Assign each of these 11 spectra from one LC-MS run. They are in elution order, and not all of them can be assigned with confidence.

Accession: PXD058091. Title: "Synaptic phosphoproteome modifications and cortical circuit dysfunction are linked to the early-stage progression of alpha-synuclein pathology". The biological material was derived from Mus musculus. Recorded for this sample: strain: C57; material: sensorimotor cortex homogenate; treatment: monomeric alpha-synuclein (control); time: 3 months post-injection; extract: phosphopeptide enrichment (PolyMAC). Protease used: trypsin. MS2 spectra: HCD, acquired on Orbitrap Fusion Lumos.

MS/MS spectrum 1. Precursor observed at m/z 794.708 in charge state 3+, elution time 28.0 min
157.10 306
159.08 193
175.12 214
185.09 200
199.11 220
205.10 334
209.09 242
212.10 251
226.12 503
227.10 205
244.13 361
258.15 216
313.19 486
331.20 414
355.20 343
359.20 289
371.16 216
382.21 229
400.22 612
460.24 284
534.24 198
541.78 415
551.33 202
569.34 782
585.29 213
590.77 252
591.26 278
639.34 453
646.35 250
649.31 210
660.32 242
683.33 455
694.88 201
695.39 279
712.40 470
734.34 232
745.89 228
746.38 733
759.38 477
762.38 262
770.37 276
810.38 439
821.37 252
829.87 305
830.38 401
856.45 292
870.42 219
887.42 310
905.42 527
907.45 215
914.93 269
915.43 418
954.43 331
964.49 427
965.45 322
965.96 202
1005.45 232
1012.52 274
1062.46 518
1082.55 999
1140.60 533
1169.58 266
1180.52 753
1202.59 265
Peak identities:
  331.20 y3 +PSK
  810.38 y7
  954.43 y9 +GS
  1180.52 y11 +PE
  590.77 y11++
  244.13 b2 +DK
  660.32 b6
  905.42 b9 +TSG
  1202.59 b12 +PLS
  313.19 y3-H2O
  157.10 y3-H2O++
  400.22 y4-H3PO4
  712.40 y7-H3PO4
  856.45 y9-H3PO4
  1082.55 y11-H3PO4
  541.78 y11-H3PO4++
  1169.58 y12-H3PO4
  585.29 y12-H3PO4++
  226.12 b2-H2O
  227.10 b2-NH3
  887.42 b9-H2O
  185.09 internal SP
  355.20 internal SGPL
  371.16 internal SPEG
  591.26 y11++ M+1
Candidates:
  DKTESVTSGPLSPEGSPSKS[+79.9663]PSK, 70%
  DKTESVTSGPLSPEGSPSKSPS[+79.9663]K, 20%
Positional isomers that this scan does not fully resolve.

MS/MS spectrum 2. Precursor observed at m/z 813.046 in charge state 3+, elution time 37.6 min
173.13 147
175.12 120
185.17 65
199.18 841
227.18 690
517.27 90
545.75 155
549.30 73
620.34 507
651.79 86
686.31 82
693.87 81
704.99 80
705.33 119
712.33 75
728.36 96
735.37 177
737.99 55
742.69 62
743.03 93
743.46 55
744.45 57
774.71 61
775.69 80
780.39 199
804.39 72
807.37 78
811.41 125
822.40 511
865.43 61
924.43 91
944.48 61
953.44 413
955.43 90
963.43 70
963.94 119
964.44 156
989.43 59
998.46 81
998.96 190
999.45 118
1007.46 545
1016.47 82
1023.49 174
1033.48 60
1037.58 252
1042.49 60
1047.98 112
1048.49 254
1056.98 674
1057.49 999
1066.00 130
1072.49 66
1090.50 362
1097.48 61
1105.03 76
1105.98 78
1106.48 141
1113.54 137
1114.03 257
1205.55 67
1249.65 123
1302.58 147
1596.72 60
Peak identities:
  175.12 y1 +R
  549.30 y5
  620.34 y6 +A
  735.37 y7 +D
  822.40 y8 +S
  953.44 y9 +M
  1090.50 y10 +H
  545.75 y10++
  1302.58 y12 +PD
  651.79 y12++
  1105.98 y20++
  227.18 b2 +IL
  804.39 y8-H2O
  1072.49 y10-H2O
  686.31 y13-H3PO4++
  1596.72 y15-H3PO4
  963.94 y18-H3PO4++
  1007.46 y19-H3PO4++
  1056.98 y20-H3PO4++
  1113.54 y21-H3PO4++
  1037.58 b10-H3PO4
  1249.65 b12-H3PO4
  693.87 b13-H3PO4++
  199.18 a2
  780.39 precursor-H3PO4+++
  807.37 precursor-NH3+++
  964.44 y18-H3PO4++ M+1
  1057.49 y20-H3PO4++ M+1
  1106.48 y20++ M+1
  1114.03 y21-H3PO4++ M+1
Candidates:
  ILVSSSRPQS[+79.9663]PDHMSDASISSR, 95%

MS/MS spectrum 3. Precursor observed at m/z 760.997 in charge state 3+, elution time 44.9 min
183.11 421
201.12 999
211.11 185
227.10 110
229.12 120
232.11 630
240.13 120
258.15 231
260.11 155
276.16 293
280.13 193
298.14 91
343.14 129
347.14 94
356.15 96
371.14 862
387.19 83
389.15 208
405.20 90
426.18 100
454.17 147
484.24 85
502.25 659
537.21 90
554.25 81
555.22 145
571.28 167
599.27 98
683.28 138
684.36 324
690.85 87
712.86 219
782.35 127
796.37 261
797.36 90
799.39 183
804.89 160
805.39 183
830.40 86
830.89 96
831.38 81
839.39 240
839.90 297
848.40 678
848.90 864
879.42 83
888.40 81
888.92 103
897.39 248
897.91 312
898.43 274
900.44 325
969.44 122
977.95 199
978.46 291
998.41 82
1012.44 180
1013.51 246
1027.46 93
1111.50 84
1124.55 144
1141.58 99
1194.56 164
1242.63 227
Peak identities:
  276.16 y2 +EK
  405.20 y3 +E
  502.25 y4 +P
  782.35 y6 +LS[+79.9663]
  998.41 y8 +TD
  1111.50 y9 +L
  897.39 y16++
  229.12 b2 +EV
  389.15 b3 +C[+57.0215]
  258.15 y2-H2O
  387.19 y3-H2O
  484.24 y4-H2O
  571.28 y5-H3PO4
  684.36 y6-H3PO4
  799.39 y7-H3PO4
  900.44 y8-H3PO4
  1013.51 y9-H3PO4
  1141.58 y10-H3PO4
  1242.63 y11-H3PO4
  804.89 y15-H3PO4++
  848.40 y16-H3PO4++
  977.95 y18-H3PO4++
  211.11 b2-H2O
  371.14 b3-H2O
  201.12 a2
  227.10 internal PE
  232.11 internal VC[+57.0215]-CO
  260.11 internal VC[+57.0215]
  347.14 internal C[+57.0215]VS
  356.15 internal PEE
  805.39 y15-H3PO4++ M+1
  848.90 y16-H3PO4++ M+1
  978.46 y18-H3PO4++ M+1
Candidates:
  EVC[+57.0215]VSGGDHTQLTDLS[+79.9663]PEEK, 99%

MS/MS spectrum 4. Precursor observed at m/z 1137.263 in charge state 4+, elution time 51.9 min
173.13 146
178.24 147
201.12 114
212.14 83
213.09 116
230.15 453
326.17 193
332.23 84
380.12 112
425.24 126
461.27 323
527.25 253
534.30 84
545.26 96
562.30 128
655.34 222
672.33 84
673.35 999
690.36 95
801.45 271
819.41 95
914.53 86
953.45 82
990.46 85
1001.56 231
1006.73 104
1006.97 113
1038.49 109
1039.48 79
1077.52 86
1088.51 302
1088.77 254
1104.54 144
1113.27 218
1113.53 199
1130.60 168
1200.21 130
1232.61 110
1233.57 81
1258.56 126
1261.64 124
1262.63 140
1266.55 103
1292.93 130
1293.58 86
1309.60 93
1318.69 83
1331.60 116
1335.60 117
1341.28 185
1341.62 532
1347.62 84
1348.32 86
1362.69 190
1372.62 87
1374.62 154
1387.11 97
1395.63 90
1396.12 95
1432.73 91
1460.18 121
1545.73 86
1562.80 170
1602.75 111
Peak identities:
  332.23 y3 +GKK
  461.27 y4 +E
  673.35 y6 +PD
  801.45 y7 +K
  914.53 y8 +L
  1001.56 y9 +S
  1130.60 y10 +E
  1261.64 y11 +M
  1362.69 y12 +T
  1562.80 y14 +SL
  672.33 y18+++
  201.12 b2 +VT
  1432.73 b13
  1266.55 b21++
  655.34 y6-H2O
  173.13 a2
  326.17 internal PDL
  425.24 internal PDLV
  527.25 internal PDEGK
  562.30 internal PDLVH
  690.36 internal PDLVHQ
  1262.63 y11 M+1
Candidates:
  VTKPDLVHQEAVDKEES[+79.9663]YES[+79.9663]SGEHESLTMESLKPDEGKK, 20%
  VTKPDLVHQEAVDKEES[+79.9663]YESS[+79.9663]GEHESLTMESLKPDEGKK, 20%
  VTKPDLVHQEAVDKEESYES[+79.9663]S[+79.9663]GEHESLTMESLKPDEGKK, 15%
  VTKPDLVHQEAVDKEES[+79.9663]Y[+79.9663]ESSGEHESLTMESLKPDEGKK, 10%
Positional isomers that this scan does not fully resolve.

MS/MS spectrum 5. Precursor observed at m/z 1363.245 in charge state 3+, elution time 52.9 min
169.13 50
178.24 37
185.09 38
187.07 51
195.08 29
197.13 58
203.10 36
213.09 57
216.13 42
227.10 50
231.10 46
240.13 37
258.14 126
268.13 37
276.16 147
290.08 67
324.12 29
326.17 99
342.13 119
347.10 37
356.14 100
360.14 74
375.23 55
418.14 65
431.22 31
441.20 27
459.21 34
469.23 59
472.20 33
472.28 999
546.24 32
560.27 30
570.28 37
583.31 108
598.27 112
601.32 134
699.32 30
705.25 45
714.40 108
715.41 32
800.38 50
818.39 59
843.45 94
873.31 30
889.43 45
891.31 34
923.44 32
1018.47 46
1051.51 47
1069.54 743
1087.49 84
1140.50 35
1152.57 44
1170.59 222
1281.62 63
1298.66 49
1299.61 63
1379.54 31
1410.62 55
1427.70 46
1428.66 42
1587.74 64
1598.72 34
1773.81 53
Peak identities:
  276.16 y2 +EK
  375.23 y3 +V
  472.28 y4 +P
  601.32 y5 +E
  714.40 y6 +L
  843.45 y7 +E
  1069.54 y9 +PE
  1170.59 y10 +T
  1298.66 y11 +Q
  1427.70 y12 +E
  1587.74 y13 +C[+57.0215]
  1773.81 y15 +GE
  231.10 b2 +ET
  360.14 b3 +E
  459.21 b4 +V
  546.24 b5 +S
  818.39 b8 +KGS
  889.43 b9 +A
  1018.47 b10 +E
  258.14 y2-H2O
  583.31 y5-H2O
  1051.51 y9-H2O
  1152.57 y10-H2O
  1281.62 y11-NH3
  213.09 b2-H2O
  342.13 b3-H2O
  441.20 b4-H2O
  800.38 b8-H2O
  1087.49 b11-H3PO4
  1379.54 b13-H2O
  1598.72 b16-H3PO4
  203.10 a2
  169.13 internal PV-CO
  187.07 internal EG
  197.13 internal PV
  216.13 internal SK
  227.10 internal PE
  290.08 internal EC[+57.0215]
  326.17 internal EPV
  347.10 internal GEC[+57.0215]
  356.14 internal PEE
  418.14 internal C[+57.0215]EQ
  469.23 internal PEEL
  598.27 internal PEELE
Candidates:
  ETEVSKGSAES[+79.9663]PDEGITTTEGEGEC[+57.0215]EQTPEELEPVEK, 95%

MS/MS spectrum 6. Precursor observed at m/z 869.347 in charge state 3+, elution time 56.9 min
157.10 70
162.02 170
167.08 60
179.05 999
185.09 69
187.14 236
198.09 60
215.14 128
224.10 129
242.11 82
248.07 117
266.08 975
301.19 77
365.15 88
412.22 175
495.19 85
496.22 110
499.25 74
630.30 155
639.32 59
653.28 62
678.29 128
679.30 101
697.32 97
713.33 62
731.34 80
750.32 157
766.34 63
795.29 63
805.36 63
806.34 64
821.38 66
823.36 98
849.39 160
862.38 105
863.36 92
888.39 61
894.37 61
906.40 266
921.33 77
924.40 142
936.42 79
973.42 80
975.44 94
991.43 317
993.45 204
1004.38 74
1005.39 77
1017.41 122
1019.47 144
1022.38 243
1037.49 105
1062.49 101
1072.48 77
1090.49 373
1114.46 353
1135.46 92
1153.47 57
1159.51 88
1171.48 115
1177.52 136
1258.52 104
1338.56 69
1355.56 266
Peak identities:
  179.05 y1 +C[+57.0215]
  266.08 y2 +S
  365.15 y3 +V
  1017.41 y9
  1114.46 y10 +P
  1171.48 y11 +G
  1258.52 y12 +S
  1355.56 y13 +P
  678.29 y13++
  1005.39 y19++
  215.14 b2 +TL
  248.07 y2-H2O
  412.22 b4-H3PO4
  499.25 b5-H3PO4
  795.29 b7-H3PO4
  1153.47 b11-H3PO4
  187.14 a2
  157.10 internal PS-CO
  167.08 internal PS-H2O
  185.09 internal PS
  224.10 internal PSG-H2O
  242.11 internal PSG
Candidates:
  TLS[+79.9663]QSS[+79.9663]ESGTLPSGPPGHTMEVSC[+57.0215], 40%
  TLSQS[+79.9663]S[+79.9663]ESGTLPSGPPGHTMEVSC[+57.0215], 15%
  TLS[+79.9663]QSSES[+79.9663]GTLPSGPPGHTMEVSC[+57.0215], 10%
  TLS[+79.9663]QSSESGT[+79.9663]LPSGPPGHTMEVSC[+57.0215], 10%
Positional isomers that this scan does not fully resolve.

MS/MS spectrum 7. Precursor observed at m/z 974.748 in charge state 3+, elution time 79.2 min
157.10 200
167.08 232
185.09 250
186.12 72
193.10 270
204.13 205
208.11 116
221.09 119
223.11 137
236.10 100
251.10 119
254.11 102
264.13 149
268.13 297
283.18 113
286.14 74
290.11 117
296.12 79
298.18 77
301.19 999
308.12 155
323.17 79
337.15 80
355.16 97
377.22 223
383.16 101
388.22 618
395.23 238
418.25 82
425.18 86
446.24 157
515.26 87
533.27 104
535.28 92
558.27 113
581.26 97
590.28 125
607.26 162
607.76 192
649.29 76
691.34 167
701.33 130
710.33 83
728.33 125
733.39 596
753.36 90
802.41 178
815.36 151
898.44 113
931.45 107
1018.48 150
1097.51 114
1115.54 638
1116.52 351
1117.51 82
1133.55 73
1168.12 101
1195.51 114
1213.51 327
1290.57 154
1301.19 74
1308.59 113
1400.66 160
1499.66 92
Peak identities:
  204.13 y2 +GK
  301.19 y3 +P
  388.22 y4 +S
  535.28 y5 +F
  733.39 y7 +PT
  1213.51 y11
  607.26 y11++
  221.09 b2 +GY
  308.12 b3 +S
  186.12 y2-H2O
  283.18 y3-H2O
  802.41 y8-H3PO4
  931.45 y9-H3PO4
  1018.48 y10-H3PO4
  1115.54 y11-H3PO4
  1195.51 y11-H2O
  558.27 y11-H3PO4++
  1400.66 y14-H3PO4
  290.11 b3-H2O
  193.10 a2
  157.10 internal SP-CO
  167.08 internal SP-H2O
  185.09 internal SP
  223.11 internal YS-CO
  251.10 internal YS
  268.13 internal PST-H2O
  286.14 internal PST
  395.23 internal SPPL
  607.76 y11++ M+1
Candidates:
  GYSYFTGSSPPLS[+79.9663]PSTPSES[+79.9663]PTFSPGK, 35%
  GYSYFTGSS[+79.9663]PPLSPSTPSES[+79.9663]PTFSPGK, 30%
  GYSYFTGS[+79.9663]SPPLSPSTPSES[+79.9663]PTFSPGK, 10%
  GYSYFT[+79.9663]GSSPPLSPSTPSES[+79.9663]PTFSPGK, 10%
Positional isomers that this scan does not fully resolve.

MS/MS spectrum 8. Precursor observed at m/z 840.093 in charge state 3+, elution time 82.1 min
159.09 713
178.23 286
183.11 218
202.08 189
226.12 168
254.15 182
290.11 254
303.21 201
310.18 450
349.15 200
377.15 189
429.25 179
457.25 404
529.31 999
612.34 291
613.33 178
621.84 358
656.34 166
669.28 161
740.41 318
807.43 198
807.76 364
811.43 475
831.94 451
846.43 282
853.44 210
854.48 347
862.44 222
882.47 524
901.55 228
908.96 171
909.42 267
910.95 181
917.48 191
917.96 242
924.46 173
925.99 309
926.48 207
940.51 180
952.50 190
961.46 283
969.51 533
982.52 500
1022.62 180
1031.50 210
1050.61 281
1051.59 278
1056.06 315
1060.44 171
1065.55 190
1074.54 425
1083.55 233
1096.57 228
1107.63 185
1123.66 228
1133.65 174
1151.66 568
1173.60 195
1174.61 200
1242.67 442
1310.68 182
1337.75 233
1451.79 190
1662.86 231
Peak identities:
  303.21 y2 +RK
  529.31 y4 +PE
  909.42 y7 +AQT[+79.9663]
  910.95 y15++
  1031.50 y17++ +LQ
  310.18 b3 +[-17.0265]-QVV
  457.25 b4 +F
  854.48 b7 +LQR
  1050.61 b9 +PV
  1151.66 b10 +T
  1337.75 b11 +W
  1451.79 b12 +N
  612.34 y5-H3PO4
  740.41 y6-H3PO4
  811.43 y7-H3PO4
  882.47 y8-H3PO4
  969.51 y9-H3PO4
  1083.55 y10-H3PO4
  925.99 y16-H3PO4++
  982.52 y17-H3PO4++
  1056.06 y18-H3PO4++
  1133.65 b10-H2O
  1662.86 b15-H2O
  831.94 b15-H2O++
  183.11 a2
  429.25 a4
  1022.62 a9
  1123.66 a10
  807.43 precursor-H3PO4+++
  202.08 internal NS
  159.09 imm(W)
  807.76 precursor-H3PO4+++ M+1
Candidates:
  [-17.0265]-QVVFLQRPVTWNSAAQT[+79.9663]PERK, 99%

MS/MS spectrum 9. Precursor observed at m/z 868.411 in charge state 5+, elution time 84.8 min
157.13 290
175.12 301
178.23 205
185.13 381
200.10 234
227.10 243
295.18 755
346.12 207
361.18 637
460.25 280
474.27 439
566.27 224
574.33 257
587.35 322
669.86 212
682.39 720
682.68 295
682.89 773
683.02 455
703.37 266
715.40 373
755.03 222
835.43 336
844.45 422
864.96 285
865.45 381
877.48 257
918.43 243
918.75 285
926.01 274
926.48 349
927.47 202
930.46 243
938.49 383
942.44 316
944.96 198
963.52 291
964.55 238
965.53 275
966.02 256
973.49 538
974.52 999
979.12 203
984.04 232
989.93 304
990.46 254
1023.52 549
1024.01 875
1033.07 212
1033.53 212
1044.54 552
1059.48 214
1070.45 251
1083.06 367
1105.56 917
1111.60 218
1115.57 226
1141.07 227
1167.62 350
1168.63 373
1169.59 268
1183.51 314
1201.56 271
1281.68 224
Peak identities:
  175.12 y1 +R
  361.18 y3 +GE
  474.27 y4 +L
  587.35 y5 +L
  715.40 y6 +Q
  844.45 y7 +E
  973.49 y8 +E
  1044.54 y9 +A
  1115.57 y10 +A
  185.13 b2 +IA
  157.13 a2
Candidates:
  IALALNKVDGPDVALKDS[+79.9663]DQVAQSDGEES[+79.9663]PAAEEQLLGER, 40%
  IALALNKVDGPDVALKDSDQVAQS[+79.9663]DGEES[+79.9663]PAAEEQLLGER, 35%
  IALALNKVDGPDVALKDS[+79.9663]DQVAQS[+79.9663]DGEESPAAEEQLLGER, 15%
Positional isomers that this scan does not fully resolve.

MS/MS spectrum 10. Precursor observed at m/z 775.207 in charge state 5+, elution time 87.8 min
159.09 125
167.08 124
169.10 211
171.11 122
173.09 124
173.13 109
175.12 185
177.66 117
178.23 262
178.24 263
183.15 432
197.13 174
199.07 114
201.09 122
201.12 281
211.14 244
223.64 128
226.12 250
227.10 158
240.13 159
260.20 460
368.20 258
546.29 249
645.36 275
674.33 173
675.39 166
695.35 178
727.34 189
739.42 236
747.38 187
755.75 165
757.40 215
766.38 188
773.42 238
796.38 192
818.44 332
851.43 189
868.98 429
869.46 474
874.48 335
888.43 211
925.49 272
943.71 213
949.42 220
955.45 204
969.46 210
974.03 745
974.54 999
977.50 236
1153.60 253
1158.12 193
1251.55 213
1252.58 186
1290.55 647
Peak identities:
  175.12 y1 +R
  645.36 y11++
  739.42 y13++ +ST
  818.44 y15++ +SA
  868.98 y16++ +T
  925.49 y17++ +L
  974.03 y18++ +P
  874.48 y25+++
  211.14 b2 +LP
  1251.55 b11
  1153.60 b11-H3PO4
  183.15 a2
  240.13 internal PAA
  974.54 y18++ M+1
Candidates:
  LPPPPDQLS[+79.9663]PEPPLPAAQPLTSASTLTRPEVPQPPR, 90%

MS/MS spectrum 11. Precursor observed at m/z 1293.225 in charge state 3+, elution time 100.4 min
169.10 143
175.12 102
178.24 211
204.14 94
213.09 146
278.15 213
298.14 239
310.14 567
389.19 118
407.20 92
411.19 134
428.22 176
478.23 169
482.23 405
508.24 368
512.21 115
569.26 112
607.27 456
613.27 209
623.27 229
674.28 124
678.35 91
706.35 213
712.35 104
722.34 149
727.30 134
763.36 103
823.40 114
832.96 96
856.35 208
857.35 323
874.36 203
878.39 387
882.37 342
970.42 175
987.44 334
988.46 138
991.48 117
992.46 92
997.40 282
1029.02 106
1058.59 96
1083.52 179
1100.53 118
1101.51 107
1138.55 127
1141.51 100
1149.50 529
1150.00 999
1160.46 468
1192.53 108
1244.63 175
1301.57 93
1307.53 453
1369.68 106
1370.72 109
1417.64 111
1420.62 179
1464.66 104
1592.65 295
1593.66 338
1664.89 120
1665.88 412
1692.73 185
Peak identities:
  278.15 y2 +MK
  407.20 y3 +E
  508.24 y4 +T
  623.27 y5 +D
  722.34 y6 +V
  882.37 y7 +C[+57.0215]
  997.40 y8 +D
  1160.46 y9 +Y
  1307.53 y10 +F
  1420.62 y11 +L
  1592.65 y13 +GD
  1149.50 y20++
  428.22 b4
  874.36 b8
  987.44 b9 +I
  1100.53 b10 +L
  389.19 y3-H2O
  411.19 b4-NH3
  482.23 b5-NH3
  613.27 b6-NH3
  727.30 b7-H2O
  856.35 b8-H2O
  970.42 b9-NH3
  169.10 internal PA
  213.09 internal PD
  298.14 internal PAE
  310.14 internal PPD
  478.23 internal PPDPA
  569.26 internal PAEVGD
  607.27 internal PPDPAE
  1150.00 y20++ M+1
  1593.66 y13 M+1
Candidates:
  QGLEAMDEILSS[+79.9663]PEPPDPAEVGDLFYDC[+57.0215]VDTEMK, 70%
  QGLEAMDEILS[+79.9663]SPEPPDPAEVGDLFYDC[+57.0215]VDTEMK, 20%
Positional isomers that this scan does not fully resolve.